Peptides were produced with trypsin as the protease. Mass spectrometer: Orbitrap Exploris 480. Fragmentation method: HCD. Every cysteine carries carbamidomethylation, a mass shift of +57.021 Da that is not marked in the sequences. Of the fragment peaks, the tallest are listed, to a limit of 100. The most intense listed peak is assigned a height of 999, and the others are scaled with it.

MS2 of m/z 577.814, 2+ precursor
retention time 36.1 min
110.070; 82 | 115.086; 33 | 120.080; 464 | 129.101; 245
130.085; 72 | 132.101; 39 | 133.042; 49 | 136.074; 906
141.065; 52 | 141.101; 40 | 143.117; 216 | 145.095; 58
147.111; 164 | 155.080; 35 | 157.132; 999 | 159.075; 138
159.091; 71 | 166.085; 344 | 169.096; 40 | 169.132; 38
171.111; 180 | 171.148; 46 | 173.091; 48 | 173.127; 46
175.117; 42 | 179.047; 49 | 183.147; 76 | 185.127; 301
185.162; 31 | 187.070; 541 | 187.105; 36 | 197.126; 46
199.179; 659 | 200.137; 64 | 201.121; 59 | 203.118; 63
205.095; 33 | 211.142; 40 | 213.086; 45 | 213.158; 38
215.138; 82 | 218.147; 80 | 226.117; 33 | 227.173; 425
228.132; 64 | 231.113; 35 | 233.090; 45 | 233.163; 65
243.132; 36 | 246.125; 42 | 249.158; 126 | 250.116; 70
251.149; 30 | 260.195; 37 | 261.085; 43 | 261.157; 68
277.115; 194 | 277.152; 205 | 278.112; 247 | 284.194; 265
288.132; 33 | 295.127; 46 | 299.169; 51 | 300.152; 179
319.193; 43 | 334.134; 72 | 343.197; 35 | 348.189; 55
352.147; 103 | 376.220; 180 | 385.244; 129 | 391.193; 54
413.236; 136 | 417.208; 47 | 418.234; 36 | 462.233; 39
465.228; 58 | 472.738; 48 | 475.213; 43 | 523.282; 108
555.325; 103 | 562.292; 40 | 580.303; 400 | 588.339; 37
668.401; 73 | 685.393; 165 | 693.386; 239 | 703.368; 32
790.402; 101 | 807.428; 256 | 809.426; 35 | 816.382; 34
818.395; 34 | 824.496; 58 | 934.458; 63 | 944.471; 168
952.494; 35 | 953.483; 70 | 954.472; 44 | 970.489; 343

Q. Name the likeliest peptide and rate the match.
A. AIYNLGFGTAK
ID confidence: 99%
Other contenders: none

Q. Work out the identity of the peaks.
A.
m/z 120.08: immonium F
m/z 129.10: y1-H2O
m/z 130.09: y1-NH3
m/z 136.07: immonium Y
m/z 147.11: y1
m/z 157.13: a2
m/z 185.13: b2
m/z 200.14: y2-H2O
m/z 201.12: y2-NH3
m/z 218.15: y2
m/z 319.19: y3
m/z 348.19: b3
m/z 376.22: y4
m/z 391.19: int IYN
m/z 462.23: b4
m/z 523.28: y5
m/z 562.29: y6-H2O
m/z 580.30: y6
m/z 693.39: y7
m/z 790.40: y8-NH3
m/z 807.43: y8
m/z 970.49: y9

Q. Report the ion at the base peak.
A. At m/z 157.132 the ion is a2, which denotes the first 2 residues (AI), charge 1+, minus CO.

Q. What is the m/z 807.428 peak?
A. m/z 807.428 is assigned as y8, that is, the last 8 residues (NLGFGTAK), charge 1+.

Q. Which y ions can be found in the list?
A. y1, y2, y3, y4, y5, y6, y7, y8 and y9.

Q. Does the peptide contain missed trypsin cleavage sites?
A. No missed cleavages.